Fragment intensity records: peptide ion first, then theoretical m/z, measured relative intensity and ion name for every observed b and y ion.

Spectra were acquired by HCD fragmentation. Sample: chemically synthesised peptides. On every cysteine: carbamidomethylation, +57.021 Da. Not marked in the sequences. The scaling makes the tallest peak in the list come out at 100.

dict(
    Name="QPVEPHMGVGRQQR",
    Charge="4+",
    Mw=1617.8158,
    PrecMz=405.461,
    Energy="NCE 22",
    mzs=[175.119, 356.854, 389.205, 400.728, 431.236, 432.219, 454.230, 465.242, 466.248, 482.242, 497.593, 534.778, 583.304, 647.825, 697.359],
    intensities=[3, 18, 100, 12, 1, 9, 1, 10, 26, 1, 2, 10, 16, 1, 2],
    annotation=["y1", "y9+++", "y10+++", "y7++", "y3", "y11+++", "b4", "y12+++", "y8++", "b13+++", "y13+++", "y9++", "y10++", "y11++", "y12++"]
)

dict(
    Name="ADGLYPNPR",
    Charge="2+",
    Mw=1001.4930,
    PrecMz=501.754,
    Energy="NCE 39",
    mzs=[175.119, 187.071, 242.137, 244.093, 272.172, 357.177, 386.215, 466.235, 483.267, 646.331, 759.415, 816.436, 931.463],
    intensities=[8, 25, 4, 37, 15, 1, 6, 8, 100, 55, 5, 15, 2],
    annotation=["y1", "b2", "y4++", "b3", "y2", "b4", "y3", "y8++", "y4", "y5", "y6", "y7", "y8"]
)

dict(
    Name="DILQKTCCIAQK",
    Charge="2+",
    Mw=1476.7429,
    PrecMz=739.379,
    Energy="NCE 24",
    mzs=[147.113, 229.118, 275.171, 342.202, 346.208, 470.261, 568.781, 619.323, 625.323, 681.865, 699.404, 779.354, 880.402, 1008.497, 1019.465, 1132.549, 1136.555, 1203.586, 1249.639, 1331.645],
    intensities=[10, 44, 22, 27, 38, 23, 40, 9, 100, 52, 7, 28, 88, 74, 9, 9, 28, 19, 9, 8],
    annotation=["y1", "b2", "y2", "b3", "y3", "b4", "y9++", "y5", "y10++", "y11++", "b6", "y6", "y7", "y8", "b8", "b9", "y9", "b10", "y10", "b11"]
)

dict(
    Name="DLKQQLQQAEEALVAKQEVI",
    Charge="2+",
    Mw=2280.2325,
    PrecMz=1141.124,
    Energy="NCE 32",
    mzs=[132.102, 229.118, 231.170, 357.213, 485.272, 488.271, 613.330, 616.366, 687.404, 691.849, 726.414, 748.391, 786.472, 854.473, 897.491, 899.556, 961.521, 970.593, 982.532, 1026.042, 1027.068, 1053.569, 1075.576, 1083.610, 1099.636, 1182.611, 1228.678, 1299.715, 1311.654, 1382.691, 1495.775, 1665.881],
    intensities=[5, 10, 10, 14, 100, 24, 50, 83, 97, 26, 42, 10, 33, 27, 5, 20, 31, 13, 26, 38, 25, 24, 31, 11, 9, 13, 7, 7, 11, 10, 9, 5],
    annotation=["y1", "b2", "y2", "b3", "b4", "y4", "b5", "y5", "y6", "b12++", "b6", "b13++", "y7", "b7", "b16++", "y8", "b17++", "y9", "b8", "b18++", "y18++", "b9", "b19++", "y19++", "y10", "b10", "y11", "y12", "b11", "b12", "b13", "b15"]
)

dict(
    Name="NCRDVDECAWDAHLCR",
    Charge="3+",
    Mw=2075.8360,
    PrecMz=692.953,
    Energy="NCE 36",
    mzs=[175.119, 275.081, 293.150, 328.668, 335.150, 380.656, 386.182, 431.182, 445.177, 448.234, 479.222, 525.192, 546.209, 585.293, 645.277, 656.330, 760.304, 771.357, 889.347, 957.436, 1028.473, 1049.378, 1120.415, 1188.504, 1421.521, 1492.558],
    intensities=[20, 3, 33, 14, 24, 8, 11, 3, 9, 48, 9, 5, 15, 42, 21, 85, 66, 100, 54, 58, 23, 18, 29, 5, 8, 3],
    annotation=["y1", "b2", "y4++", "y5++", "y2", "b6++", "y6++", "b3", "b7++", "y3", "y7++", "b8++", "b4", "y4", "b5", "y5", "b6", "y6", "b7", "y7", "y8", "b8", "b9", "y9", "b11", "b12"]
)

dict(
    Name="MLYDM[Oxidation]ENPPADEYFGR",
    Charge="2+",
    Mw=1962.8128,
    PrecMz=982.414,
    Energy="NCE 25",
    mzs=[175.119, 232.140, 245.132, 379.209, 408.195, 523.222, 526.246, 542.272, 670.258, 671.315, 721.306, 786.342, 799.300, 857.379, 860.351, 913.343, 954.432, 1010.396, 1051.484, 1165.527, 1294.570, 1556.632, 1719.696],
    intensities=[3, 9, 10, 7, 2, 6, 2, 5, 3, 5, 2, 4, 8, 4, 7, 20, 15, 3, 100, 16, 6, 7, 2],
    annotation=["y1", "y2", "b2", "y3", "b3", "b4", "y9++", "y4", "b5", "y5", "y12++", "y6", "b6", "y7", "y14++", "b7", "y8", "b8", "y9", "y10", "y11", "y13", "y14"]
)

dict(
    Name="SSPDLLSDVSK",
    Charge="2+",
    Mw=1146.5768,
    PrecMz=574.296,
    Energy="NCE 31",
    mzs=[147.113, 175.071, 234.145, 333.213, 387.151, 448.240, 487.264, 500.235, 530.780, 535.272, 648.356, 761.440, 876.467, 973.520],
    intensities=[4, 9, 8, 7, 1, 3, 100, 1, 4, 22, 24, 23, 25, 23],
    annotation=["y1", "b2", "y2", "y3", "b4", "y4", "y9++", "b5", "y10++", "y5", "y6", "y7", "y8", "y9"]
)

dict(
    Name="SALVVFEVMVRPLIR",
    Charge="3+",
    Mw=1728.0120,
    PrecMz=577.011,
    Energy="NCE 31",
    mzs=[159.076, 175.119, 272.160, 288.203, 327.724, 371.229, 377.258, 401.287, 442.779, 470.297, 492.313, 498.340, 556.834, 617.366, 630.368, 679.902, 729.437, 753.509, 785.979, 821.497, 884.550],
    intensities=[10, 4, 28, 1, 1, 9, 1, 1, 1, 1, 6, 3, 7, 1, 46, 100, 58, 1, 20, 1, 1],
    annotation=["b2", "y1", "b3", "y2", "y5++", "b4", "y6++", "y3", "y7++", "b5", "y8++", "y4", "y9++", "b6", "y10++", "y11++", "y12++", "y6", "y13++", "y14++", "y7"]
)